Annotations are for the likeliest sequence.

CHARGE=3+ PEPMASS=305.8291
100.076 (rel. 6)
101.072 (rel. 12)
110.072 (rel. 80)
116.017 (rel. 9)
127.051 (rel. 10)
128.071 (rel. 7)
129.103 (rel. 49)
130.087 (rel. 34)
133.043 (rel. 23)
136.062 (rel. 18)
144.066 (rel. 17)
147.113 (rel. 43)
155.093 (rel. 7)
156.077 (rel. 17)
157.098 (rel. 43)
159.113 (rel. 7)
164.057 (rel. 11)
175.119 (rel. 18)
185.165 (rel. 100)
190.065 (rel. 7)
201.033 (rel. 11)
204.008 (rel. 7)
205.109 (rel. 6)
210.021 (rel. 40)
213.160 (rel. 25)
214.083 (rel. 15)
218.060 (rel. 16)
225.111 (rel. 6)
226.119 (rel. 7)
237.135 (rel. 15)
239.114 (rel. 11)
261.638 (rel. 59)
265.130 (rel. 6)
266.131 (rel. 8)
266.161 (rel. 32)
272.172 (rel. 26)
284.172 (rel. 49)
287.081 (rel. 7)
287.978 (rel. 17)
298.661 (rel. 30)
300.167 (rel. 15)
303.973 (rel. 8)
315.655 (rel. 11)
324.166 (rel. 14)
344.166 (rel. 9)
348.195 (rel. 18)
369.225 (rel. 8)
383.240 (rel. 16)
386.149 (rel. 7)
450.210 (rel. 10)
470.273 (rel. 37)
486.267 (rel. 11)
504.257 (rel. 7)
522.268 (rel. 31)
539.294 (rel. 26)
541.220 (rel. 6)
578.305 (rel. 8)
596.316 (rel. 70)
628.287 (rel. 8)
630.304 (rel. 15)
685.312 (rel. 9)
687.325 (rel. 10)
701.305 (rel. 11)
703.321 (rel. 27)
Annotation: no assignments
Putative peptide: unidentified
Precursor neutral mass: 914.465 Da

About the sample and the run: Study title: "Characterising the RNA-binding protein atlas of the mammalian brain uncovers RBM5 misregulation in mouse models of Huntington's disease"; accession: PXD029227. Sample source (organism): Mus musculus. Conditions of this sample: material: brain hemisphere dissociated cells; genotype: wild type (R6/2 littermate); treatment: UV cross-linked (254 nm); extract: oligo(dT) pull-down of RNA-bound peptides; method: Q Exactive HF, C18 nanoLC, DDA. Protease for the digest: trypsin. The technique used to fragment the peptides was HCD.